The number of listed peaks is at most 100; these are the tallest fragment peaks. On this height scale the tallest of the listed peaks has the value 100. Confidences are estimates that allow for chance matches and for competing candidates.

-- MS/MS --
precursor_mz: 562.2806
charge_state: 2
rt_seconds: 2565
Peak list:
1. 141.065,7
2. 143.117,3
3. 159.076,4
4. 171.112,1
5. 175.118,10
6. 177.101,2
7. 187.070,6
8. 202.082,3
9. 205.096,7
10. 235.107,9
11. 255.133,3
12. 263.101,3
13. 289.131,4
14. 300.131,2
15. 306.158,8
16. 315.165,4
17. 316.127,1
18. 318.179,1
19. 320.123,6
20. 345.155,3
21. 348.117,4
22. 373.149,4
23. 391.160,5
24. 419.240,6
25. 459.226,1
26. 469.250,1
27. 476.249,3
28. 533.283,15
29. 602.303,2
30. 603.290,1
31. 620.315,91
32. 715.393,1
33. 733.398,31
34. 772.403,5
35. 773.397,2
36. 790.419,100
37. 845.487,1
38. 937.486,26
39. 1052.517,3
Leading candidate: ADFGLSNIMR
Chance of being right: 0.99
PTMs: none; Chemical formula: C48H78N14O15S; Calculated monoisotopic mass: 1122.5492 Da; Matched intensity: 94%; Bond coverage: 9 of 9; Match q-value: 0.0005; Residues the ladder does not order: none
What each peak is: 143.117 [int GL-CO]; 159.076 [a2]; 171.112 [int GL]; 175.118 [y1]; 177.101 [int FG-CO]; 187.070 [b2]; 202.082 [int SN]; 205.096 [int FG]; 235.107 [int DF-CO]; 263.101 [int DF]; 289.131 [y2-NH3]; 306.158 [y2]; 315.165 [int LSN]; 316.127 [b3-H2O]; 318.179 [int FGL]; 320.123 [int DFG]; 373.149 [b4-H2O]; 391.160 [b4]; 419.240 [y3]; 469.250 [y8++]; 533.283 [y4]; 602.303 [y5-H2O]; 603.290 [y5-NH3]; 620.315 [y5]; 715.393 [y6-H2O]; 733.398 [y6]; 772.403 [y7-H2O]; 773.397 [y7-NH3]; 790.419 [y7]; 937.486 [y8]; 1052.517 [y9]

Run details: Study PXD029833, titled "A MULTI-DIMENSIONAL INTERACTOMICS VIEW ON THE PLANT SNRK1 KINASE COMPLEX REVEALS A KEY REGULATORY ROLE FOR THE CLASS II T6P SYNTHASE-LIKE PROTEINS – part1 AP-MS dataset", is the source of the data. Sample species: Arabidopsis thaliana. Peptides were produced with trypsin as the protease.